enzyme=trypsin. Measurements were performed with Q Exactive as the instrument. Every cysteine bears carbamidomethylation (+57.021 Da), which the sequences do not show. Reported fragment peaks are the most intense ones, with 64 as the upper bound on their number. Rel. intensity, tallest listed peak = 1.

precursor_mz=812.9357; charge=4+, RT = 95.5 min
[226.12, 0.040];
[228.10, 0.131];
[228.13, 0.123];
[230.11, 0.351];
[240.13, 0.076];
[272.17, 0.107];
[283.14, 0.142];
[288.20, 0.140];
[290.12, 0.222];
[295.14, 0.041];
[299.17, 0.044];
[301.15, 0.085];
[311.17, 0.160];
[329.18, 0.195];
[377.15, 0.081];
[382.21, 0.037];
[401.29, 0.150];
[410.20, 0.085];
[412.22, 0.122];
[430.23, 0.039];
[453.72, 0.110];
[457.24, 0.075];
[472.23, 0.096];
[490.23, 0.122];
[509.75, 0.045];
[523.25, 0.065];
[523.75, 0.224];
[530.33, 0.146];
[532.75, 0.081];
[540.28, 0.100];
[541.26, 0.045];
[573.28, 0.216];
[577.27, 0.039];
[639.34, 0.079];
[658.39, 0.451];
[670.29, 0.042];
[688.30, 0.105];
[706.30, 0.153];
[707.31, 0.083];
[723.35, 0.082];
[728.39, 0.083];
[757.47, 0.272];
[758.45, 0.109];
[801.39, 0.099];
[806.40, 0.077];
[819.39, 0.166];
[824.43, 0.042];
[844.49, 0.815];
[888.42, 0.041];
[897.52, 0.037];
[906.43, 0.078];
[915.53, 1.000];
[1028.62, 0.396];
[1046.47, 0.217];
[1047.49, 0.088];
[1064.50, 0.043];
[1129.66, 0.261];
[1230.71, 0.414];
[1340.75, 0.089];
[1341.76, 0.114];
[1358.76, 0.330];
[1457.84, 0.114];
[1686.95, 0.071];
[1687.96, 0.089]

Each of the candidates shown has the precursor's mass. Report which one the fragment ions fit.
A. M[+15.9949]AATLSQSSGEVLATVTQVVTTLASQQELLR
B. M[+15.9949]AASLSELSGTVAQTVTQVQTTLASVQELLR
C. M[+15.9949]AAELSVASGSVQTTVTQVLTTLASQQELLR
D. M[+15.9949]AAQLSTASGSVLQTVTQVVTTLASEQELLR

(B)

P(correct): 99%
Fragment ions:
  226.12 b3-CH4SO
  228.13 internal QV
  230.11 internal QT
  283.14 internal AQT-H2O
  288.20 y2
  290.12 b3
  299.17 internal VAQ
  301.15 internal AQT
  311.17 internal QTV-H2O
  329.18 internal QTV
  377.15 b4
  401.29 y3
  430.23 internal QTVT
  457.24 internal TQVQ
  472.23 b5-H2O
  490.23 b5
  530.33 y4
  577.27 b6
  658.39 y5
  688.30 b7-H2O
  706.30 b7
  757.47 y6
  801.39 b8-H2O
  819.39 b8
  844.49 y7
  888.42 b9-H2O
  897.52 y8-H2O
  906.43 b9
  915.53 y8
  1028.62 y9
  1046.47 b11-H2O
  1064.50 b11
  1129.66 y10
  1230.71 y11
  1340.75 y12-H2O
  1341.76 y12-NH3
  1358.76 y12
  1457.84 y13
  1686.95 y15
  1687.96 y15 13C